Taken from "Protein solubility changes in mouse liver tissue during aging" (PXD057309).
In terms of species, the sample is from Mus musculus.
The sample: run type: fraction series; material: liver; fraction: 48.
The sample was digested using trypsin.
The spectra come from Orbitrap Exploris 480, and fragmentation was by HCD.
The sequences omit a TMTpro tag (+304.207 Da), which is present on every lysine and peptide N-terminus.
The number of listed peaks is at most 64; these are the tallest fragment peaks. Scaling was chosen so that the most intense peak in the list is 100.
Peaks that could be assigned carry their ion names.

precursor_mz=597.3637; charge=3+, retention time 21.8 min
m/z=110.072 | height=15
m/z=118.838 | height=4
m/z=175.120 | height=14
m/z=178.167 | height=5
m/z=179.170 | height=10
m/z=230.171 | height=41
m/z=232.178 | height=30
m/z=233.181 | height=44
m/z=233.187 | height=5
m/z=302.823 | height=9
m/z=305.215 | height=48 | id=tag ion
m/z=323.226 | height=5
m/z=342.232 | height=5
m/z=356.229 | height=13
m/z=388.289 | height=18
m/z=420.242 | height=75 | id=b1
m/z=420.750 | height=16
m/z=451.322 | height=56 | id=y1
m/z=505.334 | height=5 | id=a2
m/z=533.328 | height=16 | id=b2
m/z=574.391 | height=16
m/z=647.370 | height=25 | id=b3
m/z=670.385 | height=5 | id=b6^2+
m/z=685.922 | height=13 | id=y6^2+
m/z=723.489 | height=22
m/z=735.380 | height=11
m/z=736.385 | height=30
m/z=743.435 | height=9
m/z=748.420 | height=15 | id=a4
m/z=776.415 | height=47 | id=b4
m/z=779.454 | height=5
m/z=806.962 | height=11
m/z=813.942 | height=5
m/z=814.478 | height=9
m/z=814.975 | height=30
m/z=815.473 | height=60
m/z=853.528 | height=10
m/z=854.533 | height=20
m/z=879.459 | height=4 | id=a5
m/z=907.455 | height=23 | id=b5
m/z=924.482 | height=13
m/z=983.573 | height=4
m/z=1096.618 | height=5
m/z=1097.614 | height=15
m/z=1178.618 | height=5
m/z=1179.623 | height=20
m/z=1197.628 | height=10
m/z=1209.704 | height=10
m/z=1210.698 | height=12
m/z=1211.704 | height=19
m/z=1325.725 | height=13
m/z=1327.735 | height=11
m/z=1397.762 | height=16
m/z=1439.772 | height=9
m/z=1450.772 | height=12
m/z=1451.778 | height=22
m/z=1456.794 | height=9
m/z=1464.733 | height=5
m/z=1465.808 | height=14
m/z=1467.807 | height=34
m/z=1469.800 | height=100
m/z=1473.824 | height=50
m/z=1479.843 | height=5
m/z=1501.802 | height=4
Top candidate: DINEMKK
P(correct): 99%
Modified residues: only the fixed ones; Molecular formula: C60[13C]21H139N13[15N]6O22S; Theoretical neutral mass: 1789.0589 Da; Precursor error: +5.8 ppm; Share of listed intensity explained: 27%; Backbone bonds with an ion: 6 of 6; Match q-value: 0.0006; Organism: Mus musculus; Residues whose order the peaks leave open: none